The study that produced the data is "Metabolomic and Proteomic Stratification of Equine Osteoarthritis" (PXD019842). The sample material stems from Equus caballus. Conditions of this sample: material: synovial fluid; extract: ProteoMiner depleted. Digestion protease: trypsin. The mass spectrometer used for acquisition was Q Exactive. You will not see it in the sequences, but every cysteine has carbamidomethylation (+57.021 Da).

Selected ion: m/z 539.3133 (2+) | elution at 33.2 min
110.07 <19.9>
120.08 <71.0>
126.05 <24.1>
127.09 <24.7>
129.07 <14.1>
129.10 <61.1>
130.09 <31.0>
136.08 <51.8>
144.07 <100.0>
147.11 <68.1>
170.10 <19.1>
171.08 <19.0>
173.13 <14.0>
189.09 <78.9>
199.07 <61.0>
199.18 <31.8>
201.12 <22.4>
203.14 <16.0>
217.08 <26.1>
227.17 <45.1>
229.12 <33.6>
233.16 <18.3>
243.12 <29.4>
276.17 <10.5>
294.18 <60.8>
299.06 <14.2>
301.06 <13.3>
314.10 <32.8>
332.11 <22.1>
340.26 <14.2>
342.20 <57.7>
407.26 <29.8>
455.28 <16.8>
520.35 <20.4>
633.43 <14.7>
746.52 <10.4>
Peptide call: DTDLLILFK
Assignment confidence: 0.99
Chemical formula: C51H84N10O15
Share of listed intensity explained: 68%
Bond coverage: 7 of 8
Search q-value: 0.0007
Protein: La ribonucleoprotein (SSB, A0A9L0S4G1)
Position in protein: 188-196
Species: Equus caballus
Ions assigned: 120.08 -> immonium F, 129.10 -> y1-H2O, 130.09 -> y1-NH3, 147.11 -> y1, 189.09 -> a2, 199.07 -> b2-H2O, 199.18 -> int LL-CO, 201.12 -> int DL-CO, 217.08 -> b2, 227.17 -> int LL, 229.12 -> int DL, 276.17 -> y2-H2O, 294.18 -> y2, 314.10 -> b3-H2O, 332.11 -> b3, 340.26 -> int LLI, 342.20 -> int DLL, 407.26 -> y3, 455.28 -> int DLLI, 520.35 -> y4, 633.43 -> y5, 746.52 -> y6